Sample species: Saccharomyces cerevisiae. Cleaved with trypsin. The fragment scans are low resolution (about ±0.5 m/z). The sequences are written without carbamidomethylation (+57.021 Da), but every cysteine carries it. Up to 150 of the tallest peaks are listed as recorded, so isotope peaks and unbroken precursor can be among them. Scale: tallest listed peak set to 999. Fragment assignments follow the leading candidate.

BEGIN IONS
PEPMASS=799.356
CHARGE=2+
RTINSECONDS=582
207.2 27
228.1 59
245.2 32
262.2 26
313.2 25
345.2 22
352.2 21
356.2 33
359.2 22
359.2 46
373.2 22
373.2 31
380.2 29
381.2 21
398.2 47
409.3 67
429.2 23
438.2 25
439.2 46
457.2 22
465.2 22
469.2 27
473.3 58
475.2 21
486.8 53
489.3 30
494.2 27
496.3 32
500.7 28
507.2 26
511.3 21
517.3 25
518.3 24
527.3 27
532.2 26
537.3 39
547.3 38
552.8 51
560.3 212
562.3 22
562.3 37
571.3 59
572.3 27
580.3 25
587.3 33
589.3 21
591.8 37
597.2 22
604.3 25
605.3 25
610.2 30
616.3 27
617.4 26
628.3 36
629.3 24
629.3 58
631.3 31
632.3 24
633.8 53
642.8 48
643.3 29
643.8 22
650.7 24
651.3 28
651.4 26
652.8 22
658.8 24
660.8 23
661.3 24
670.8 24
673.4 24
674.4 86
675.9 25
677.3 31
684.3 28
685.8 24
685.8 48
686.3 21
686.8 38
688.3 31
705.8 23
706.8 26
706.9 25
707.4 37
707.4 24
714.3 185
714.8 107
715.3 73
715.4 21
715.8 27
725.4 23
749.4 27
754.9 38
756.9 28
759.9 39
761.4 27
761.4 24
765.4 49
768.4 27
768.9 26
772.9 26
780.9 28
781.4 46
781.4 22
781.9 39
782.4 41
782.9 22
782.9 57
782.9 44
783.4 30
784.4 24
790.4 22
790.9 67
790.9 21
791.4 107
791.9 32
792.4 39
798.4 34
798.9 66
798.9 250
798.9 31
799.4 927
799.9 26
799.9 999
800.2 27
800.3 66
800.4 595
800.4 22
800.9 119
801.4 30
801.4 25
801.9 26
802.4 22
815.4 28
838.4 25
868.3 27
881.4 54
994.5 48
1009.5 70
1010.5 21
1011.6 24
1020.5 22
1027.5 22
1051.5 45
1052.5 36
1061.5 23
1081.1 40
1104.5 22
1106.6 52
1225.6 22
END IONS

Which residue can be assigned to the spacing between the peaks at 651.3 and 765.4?
They sit 114.1 apart, and that matches asparagine (N) (residue mass 114.0).

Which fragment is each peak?
262.2 y2; 409.3 y3; 537.3 y4; 651.3 y5; 765.4 y6; 994.5 y8; 1051.5 y9; 714.3 y13++; 228.1 b3; 547.3 b6; 604.3 b7; 1061.5 b11; 398.2 b5-H2O; 815.4 b9-H2O; 790.4 parent-H2O++; 1052.5 y9 isotope

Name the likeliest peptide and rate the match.
AVGSTMGNDNNQFSR (prob. 0.99)